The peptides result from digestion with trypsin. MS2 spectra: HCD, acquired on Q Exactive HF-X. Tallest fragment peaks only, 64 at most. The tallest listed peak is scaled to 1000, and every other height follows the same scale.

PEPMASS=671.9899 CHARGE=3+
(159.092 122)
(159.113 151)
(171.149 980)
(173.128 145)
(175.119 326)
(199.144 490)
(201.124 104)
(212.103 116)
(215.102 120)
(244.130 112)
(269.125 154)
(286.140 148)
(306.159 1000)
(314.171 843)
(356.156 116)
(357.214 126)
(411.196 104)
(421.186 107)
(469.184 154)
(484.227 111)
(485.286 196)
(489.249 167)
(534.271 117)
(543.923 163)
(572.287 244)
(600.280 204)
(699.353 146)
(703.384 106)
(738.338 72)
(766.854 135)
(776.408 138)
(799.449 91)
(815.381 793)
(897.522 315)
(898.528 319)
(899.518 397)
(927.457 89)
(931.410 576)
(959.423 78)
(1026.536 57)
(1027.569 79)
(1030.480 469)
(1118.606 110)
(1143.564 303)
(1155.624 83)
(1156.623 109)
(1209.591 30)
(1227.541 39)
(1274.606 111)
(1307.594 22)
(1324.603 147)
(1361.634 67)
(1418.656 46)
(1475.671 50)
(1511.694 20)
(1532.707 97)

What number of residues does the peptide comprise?
Its length is 19 residues.

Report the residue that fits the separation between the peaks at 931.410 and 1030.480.
Gap 99.070: valine (V), residue mass 99.068.

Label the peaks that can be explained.
175.119 -> y1 | 306.159 -> y2 | 421.186 -> y3 | 534.271 -> y4 | 931.410 -> y7 | 1030.480 -> y8 | 1143.564 -> y9 | 572.287 -> y9^2+ | 1274.606 -> y10 | 1361.634 -> y11 | 1418.656 -> y12 | 1475.671 -> y13 | 738.338 -> y13^2+ | 1532.707 -> y14 | 766.854 -> y14^2+ | 815.381 -> y15^2+ | 199.144 -> b2 | 314.171 -> b3 | 171.149 -> a2 | 212.103 -> internal PGG | 215.102 -> internal VD | 269.125 -> internal PGGG | 286.140 -> internal VDA | 356.156 -> internal PGGGS

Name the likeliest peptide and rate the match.
* VVDAPGGGSMLVMEHLDMR, 99%

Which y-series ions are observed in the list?
y1, y2, y3, y4, y7, y8, y9, y10, y11, y12, y13, y14 and y15.

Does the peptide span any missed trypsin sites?
Zero missed sites.

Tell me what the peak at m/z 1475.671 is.
m/z 1475.671 is labelled y13, which refers to the last 13 residues (GGSMLVMEHLDMR), charge 1+.